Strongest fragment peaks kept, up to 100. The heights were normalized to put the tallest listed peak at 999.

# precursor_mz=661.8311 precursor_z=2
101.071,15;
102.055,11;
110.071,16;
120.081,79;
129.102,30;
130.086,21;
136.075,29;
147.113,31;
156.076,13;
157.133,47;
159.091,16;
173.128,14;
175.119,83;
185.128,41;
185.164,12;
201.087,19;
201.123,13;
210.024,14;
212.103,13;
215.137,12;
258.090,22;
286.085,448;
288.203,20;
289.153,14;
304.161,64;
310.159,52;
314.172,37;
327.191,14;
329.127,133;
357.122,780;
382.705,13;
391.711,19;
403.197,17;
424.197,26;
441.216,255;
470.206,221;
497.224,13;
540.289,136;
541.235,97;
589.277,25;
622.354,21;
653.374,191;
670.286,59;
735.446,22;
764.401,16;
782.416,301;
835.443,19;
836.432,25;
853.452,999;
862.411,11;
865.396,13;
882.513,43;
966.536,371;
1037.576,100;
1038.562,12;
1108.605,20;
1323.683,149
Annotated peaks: y1 +R (175.119), y2 +E (304.161), y3 +H (441.216), y4 +V (540.289), y5 +L (653.374), y6 +E (782.416), y6^2 (391.711), y7 +A (853.452), y8 +I (966.536), y9 +A (1037.576), y10 +A (1108.605), b3 +C[Pyro-carbamidomethyl]AA (286.085), b4 +A (357.122), b5 +I (470.206), b7 +AE (670.286), y3-NH3 (424.197), y6-H2O (764.401), y6-H2O^2 (382.705), y7-H2O (835.443), y7-NH3 (836.432), a3 (258.090), a4 (329.127), int AI-CO (157.133), int AI (185.128), int AE (201.087), int IAE (314.172), immonium E (102.055), immonium H (110.071)
Putative IDs:
#1 C[Pyro-carbamidomethyl]AAAIAELVHER [favoured]

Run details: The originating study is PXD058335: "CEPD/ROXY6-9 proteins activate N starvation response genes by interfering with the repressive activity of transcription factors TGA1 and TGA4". Sample source (organism): Arabidopsis thaliana. Roots labeled with 150 µM biotin for 1 h; streptavidin bead enrichment of biotinylated proteins, SDS-PAGE in-gel trypsin digest, C18 StageTip cleanup; nanoLC-MS/MS on Q Exactive HF, DDA top10 HCD. Sample details: strain: Col-0; material: root; treatment: biotin 150 µM, 1 h; extract: streptavidin pull-down of biotinylated proteins. The digestion used trypsin. The experiment used Q Exactive HF as its mass spectrometer. Note that fragments of known charge are reported as if singly charged.